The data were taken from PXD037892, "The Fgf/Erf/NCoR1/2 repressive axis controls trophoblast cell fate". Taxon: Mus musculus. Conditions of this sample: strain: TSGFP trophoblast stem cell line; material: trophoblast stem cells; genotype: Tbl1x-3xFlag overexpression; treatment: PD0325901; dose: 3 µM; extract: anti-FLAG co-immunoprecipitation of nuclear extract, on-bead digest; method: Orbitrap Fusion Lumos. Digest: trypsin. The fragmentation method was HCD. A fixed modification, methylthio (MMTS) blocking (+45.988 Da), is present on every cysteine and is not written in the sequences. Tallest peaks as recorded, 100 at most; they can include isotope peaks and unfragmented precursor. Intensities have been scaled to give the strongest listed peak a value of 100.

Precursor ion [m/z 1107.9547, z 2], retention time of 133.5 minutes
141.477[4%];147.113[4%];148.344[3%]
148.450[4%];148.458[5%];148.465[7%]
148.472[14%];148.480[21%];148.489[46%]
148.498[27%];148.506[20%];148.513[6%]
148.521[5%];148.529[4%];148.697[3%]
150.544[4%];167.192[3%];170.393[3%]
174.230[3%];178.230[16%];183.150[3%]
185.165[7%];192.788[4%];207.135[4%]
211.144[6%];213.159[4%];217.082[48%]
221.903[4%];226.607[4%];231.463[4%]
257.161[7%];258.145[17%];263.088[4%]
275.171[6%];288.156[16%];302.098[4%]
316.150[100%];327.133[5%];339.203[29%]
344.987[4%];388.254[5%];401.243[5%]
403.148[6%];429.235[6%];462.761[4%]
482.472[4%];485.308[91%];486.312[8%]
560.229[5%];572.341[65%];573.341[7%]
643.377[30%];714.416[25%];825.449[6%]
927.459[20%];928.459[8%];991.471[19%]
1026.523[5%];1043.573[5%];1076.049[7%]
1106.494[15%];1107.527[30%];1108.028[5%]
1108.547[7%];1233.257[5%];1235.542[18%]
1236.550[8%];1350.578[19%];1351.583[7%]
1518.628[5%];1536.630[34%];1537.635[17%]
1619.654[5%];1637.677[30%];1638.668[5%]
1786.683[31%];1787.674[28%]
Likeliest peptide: TDVLCTGEDEDCQAASPLQK [very strong, 99%]
Calculated mass: 2213.8949 Da; Error: -0.0 ppm; Share of listed intensity explained: 68%; From protein: BCL-6 corepressor (Bcor, Q8CGN4); Residues: 1333-1352; Measured neutral mass: 2213.895 Da; Order not shown by the fragments: T1-D2, G7-E8, E10-D11, C12-Q13
Peak annotations:
mz,ion
316.15,b(3)
485.31,y(4)
572.34,y(5)
217.08,b(2)
1536.63,y(14)
1786.68,y(16)
1637.68,y(15)
643.38,y(6)
339.20,int PLQ
1787.67,y(16) M+1
714.42,y(7)
991.47,y(9)
1350.58,y(12)
1235.54,y(11)
1537.64,y(14) M+1
258.15,y(2)-NH3
288.16,a(3)
1236.55,y(11) M+1
486.31,y(4) M+1
185.17,int VL-CO
257.16,y(2)-H2O
1351.58,y(12) M+1
573.34,y(5) M+1
403.15,int TGED
211.14,int PL
275.17,y(2)
429.24,b(4)
825.45,y(8)-NH3
1638.67,y(15) M+1
401.24,a(4)
388.25,y(3)
1518.63,y(14)-H2O
1619.65,y(15)-H2O
302.10,int GED
147.11,y(1)
213.16,int VL
263.09,int LC
183.15,int PL-CO